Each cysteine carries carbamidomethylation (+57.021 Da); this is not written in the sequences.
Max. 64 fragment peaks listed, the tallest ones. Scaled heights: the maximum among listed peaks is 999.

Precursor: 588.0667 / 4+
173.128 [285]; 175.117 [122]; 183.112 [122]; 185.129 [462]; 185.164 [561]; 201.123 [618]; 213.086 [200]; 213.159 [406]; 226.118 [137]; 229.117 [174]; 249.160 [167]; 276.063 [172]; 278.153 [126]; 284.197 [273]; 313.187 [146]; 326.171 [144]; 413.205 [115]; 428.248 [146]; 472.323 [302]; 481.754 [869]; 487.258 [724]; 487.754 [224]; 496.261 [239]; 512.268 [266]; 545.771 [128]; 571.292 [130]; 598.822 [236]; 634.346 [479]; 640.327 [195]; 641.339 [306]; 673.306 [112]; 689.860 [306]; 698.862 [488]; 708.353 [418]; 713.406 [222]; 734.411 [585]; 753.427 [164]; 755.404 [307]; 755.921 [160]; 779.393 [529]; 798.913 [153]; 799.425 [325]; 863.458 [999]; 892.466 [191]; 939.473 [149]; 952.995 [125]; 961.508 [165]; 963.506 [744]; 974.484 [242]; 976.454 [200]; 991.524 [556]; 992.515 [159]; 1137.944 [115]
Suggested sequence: ISVGAPDLSLEASEGGIKLPHMK
Est. probability: 90%
Mods: none
Mass error: -1.4 ppm
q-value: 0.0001
Observed mass: 2348.238 Da
Fragment ions:
  173.128 a2
  183.112 b2-H2O
  201.123 b2
  226.118 internal GAP
  278.153 y2
  326.171 internal PDL
  428.248 b5
  512.268 y4
  598.822 y11^2
  634.346 y12^2
  640.327 b7
  641.339 y18^3
  689.860 y13-H2O^2
  698.862 y13^2
  755.404 y14^2
  798.913 y15^2
  952.995 y18-NH3^2
  961.508 y18^2
Further peaks fit a co-eluting peptide: VLALAGFEVEK, 2+, precursor 588.34. Ions: b2 213.159, b3 284.197, y6 708.353, y7 779.393, y9 963.506

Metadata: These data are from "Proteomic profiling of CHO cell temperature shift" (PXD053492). The origin of the sample is Cricetulus griseus. The sample: strain: CHO-K1 (monoclonal antibody producing); material: cells; medium: SFM-II; treatment: temperature shift to 31 °C. Peptides were generated by digestion with trypsin. Data were collected with HCD fragmentation on Orbitrap Eclipse.